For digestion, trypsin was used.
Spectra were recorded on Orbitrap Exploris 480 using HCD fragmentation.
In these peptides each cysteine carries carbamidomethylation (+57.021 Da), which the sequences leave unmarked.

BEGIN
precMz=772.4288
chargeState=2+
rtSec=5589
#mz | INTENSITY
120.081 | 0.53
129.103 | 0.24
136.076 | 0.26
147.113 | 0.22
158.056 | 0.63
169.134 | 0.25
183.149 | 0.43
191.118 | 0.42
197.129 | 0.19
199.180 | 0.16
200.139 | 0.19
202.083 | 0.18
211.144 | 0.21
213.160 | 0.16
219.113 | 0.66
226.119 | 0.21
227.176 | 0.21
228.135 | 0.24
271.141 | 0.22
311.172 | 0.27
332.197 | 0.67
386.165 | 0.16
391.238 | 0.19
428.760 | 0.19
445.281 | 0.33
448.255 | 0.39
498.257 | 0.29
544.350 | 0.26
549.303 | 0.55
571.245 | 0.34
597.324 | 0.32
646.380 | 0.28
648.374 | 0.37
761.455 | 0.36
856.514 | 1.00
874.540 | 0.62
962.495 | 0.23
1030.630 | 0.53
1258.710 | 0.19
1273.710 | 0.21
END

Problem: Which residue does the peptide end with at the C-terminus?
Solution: Lysine, symbol K.

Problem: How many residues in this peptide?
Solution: 14 residues in total.

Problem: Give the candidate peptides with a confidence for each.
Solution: (carb)-NLDQGVLLVTGPFK - very likely, 90%

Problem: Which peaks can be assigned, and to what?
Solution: y1 147.113, y3 391.238, y4 448.255, y5 549.303, y6 648.374, y7 761.455, y8 874.540, y10 1030.630, y12 1273.710, b1 158.056, b2 271.141, b3 386.165, b5 571.245, y1-H2O 129.103, int. LL-CO 199.180, int. VL 213.160, int. LL 227.176, imm. F 120.081